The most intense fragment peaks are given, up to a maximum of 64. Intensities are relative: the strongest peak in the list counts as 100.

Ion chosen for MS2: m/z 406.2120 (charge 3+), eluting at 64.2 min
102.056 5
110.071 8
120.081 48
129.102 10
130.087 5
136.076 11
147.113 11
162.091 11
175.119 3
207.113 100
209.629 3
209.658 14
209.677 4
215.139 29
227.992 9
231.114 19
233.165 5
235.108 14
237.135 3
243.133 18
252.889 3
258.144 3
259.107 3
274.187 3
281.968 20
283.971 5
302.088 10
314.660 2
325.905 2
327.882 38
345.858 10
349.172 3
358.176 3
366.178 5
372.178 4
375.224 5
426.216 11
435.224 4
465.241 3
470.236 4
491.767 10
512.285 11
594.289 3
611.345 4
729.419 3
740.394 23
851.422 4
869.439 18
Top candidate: SFLEEVHVEK
Confidence: 99%
Chemical formula: C55H85N13O18; Precursor error: +0.5 ppm; Neutral mass: 1215.614 Da; Order not fixed by the main ion series: S1-F2, V8-E9
Annotated peaks: imm E (102.056) | imm H (110.071) | imm F (120.081) | y(1)-H2O (129.102) | y(1)-NH3 (130.087) | y(1) (147.113) | a(2) (207.113) | int LE-CO (215.139) | b(2) (235.108) | int VH (237.135) | int LE (243.133) | y(2)-H2O (258.144) | int EVH (366.178) | int LEE (372.178) | y(3) (375.224) | y(7)-H2O^2+ (426.216) | y(7)^2+ (435.224) | y(8)^2+ (491.767) | y(4) (512.285) | y(5) (611.345) | y(6) (740.394) | y(7)-H2O (851.422) | y(7) (869.439)

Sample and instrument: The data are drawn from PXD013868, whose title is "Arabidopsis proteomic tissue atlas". The sample material stems from Arabidopsis thaliana. The sample: strain: Columbia-0; genotype: wild type. Proteins were cut into peptides with trypsin. Mass spectrometer Q Exactive HF, fragmentation HCD.